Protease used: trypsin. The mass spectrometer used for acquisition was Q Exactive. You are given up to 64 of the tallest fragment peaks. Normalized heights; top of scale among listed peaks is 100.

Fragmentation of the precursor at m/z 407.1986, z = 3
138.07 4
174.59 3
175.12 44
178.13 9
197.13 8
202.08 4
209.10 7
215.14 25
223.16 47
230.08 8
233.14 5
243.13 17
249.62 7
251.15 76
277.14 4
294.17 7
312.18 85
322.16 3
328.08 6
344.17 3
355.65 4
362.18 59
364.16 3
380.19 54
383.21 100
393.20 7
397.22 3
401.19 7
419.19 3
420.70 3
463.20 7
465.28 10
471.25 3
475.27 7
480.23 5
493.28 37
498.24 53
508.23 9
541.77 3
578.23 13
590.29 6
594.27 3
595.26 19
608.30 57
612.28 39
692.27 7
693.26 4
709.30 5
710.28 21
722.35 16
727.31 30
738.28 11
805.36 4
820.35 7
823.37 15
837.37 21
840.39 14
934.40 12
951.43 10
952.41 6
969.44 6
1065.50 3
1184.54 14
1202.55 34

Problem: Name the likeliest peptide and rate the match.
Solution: HLEIDNDAHR 99%

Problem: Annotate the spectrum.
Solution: y(1)+ (175.12), int DN-CO (202.08), int AH (209.10), int LE-CO (215.14), a(2)+ (223.16), int DN (230.08), int LE (243.13), y(4)++ (249.62), b(2)+ (251.15), y(2)-H2O+ (294.17), y(2)+ (312.18), y(6)-NH3++ (355.65), b(3)-H2O+ (362.18), y(6)++ (364.16), b(3)+ (380.19), y(3)+ (383.21), precursor-H2O+++ (401.19), b(7)++ (419.19), y(7)++ (420.70), a(4)+ (465.28), int LEID (471.25), b(4)-H2O+ (475.27), y(4)-H2O+ (480.23), b(4)+ (493.28), y(4)+ (498.24), y(9)++ (541.77), b(5)-H2O+ (590.29), y(5)-H2O+ (594.27), y(5)-NH3+ (595.26), b(5)+ (608.30), y(5)+ (612.28), y(6)-H2O+ (709.30), y(6)-NH3+ (710.28), b(6)+ (722.35), y(6)+ (727.31), b(7)-NH3+ (820.35), y(7)-NH3+ (823.37), b(7)+ (837.37), y(7)+ (840.39), y(8)-H2O+ (951.43), y(8)-NH3+ (952.41), y(8)+ (969.44), y(9)-NH3+ (1065.50)

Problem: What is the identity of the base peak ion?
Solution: The ion y(3)+ gives the peak at m/z 383.21; it corresponds to the last 3 residues (AHR), charge 1+.

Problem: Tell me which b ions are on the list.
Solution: b2, b3, b4, b5, b6 and b7.

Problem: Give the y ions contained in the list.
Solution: y1, y2, y3, y4, y5, y6, y7, y8 and y9.